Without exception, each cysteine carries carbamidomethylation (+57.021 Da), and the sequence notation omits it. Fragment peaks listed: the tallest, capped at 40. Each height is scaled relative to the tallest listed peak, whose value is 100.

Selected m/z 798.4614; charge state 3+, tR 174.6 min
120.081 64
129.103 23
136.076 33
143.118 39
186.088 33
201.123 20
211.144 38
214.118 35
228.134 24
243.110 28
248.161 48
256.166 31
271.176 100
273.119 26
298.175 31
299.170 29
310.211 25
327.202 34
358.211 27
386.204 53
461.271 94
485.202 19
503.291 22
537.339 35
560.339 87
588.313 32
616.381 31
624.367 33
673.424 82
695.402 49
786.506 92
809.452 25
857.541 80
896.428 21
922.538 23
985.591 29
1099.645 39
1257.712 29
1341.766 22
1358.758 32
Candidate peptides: {"AGGISPLVNLLTGTNQALLVNVTK": "near certain, 99%"}
Modified residues: none; Calculated monoisotopic mass: 2392.3690 Da; Mass error: -2.8 ppm; Cleavages seen: 16 of 23; Source protein: Armadillo repeat-containing protein 4 (DPMN_123725, A0A9D4GY17); Neutral mass: 2392.362 Da
Ions assigned:
120.081 64 unknown
129.103 23 y1-H2O
136.076 33 unknown
143.118 39 unknown
186.088 33 b3
201.123 20 IS internal
211.144 38 PL internal
214.118 35 VN internal
228.134 24 NL internal
243.110 28 NQ internal
248.161 48 y2
256.166 31 unknown
271.176 100 a4
273.119 26 GTN internal
298.175 31 ISP internal
299.170 29 b4
310.211 25 PLV internal
327.202 34 LVN internal
358.211 27 unknown
386.204 53 b5
461.271 94 y4
485.202 19 unknown
503.291 22 unknown
537.339 35 PLVNL internal
560.339 87 y5
588.313 32 unknown
616.381 31 unknown
624.367 33 unknown
673.424 82 y6
695.402 49 b8
786.506 92 y7
809.452 25 b9
857.541 80 y8
896.428 21 unknown
922.538 23 b10
985.591 29 y9
1099.645 39 y10
1257.712 29 y12
1341.766 22 unknown
1358.758 32 y13

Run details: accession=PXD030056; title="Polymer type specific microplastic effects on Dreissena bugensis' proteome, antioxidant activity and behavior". The biological material was derived from Dreissena rostriformis bugensis. The digesting enzyme was trypsin. The spectra were recorded on Q Exactive HF-X.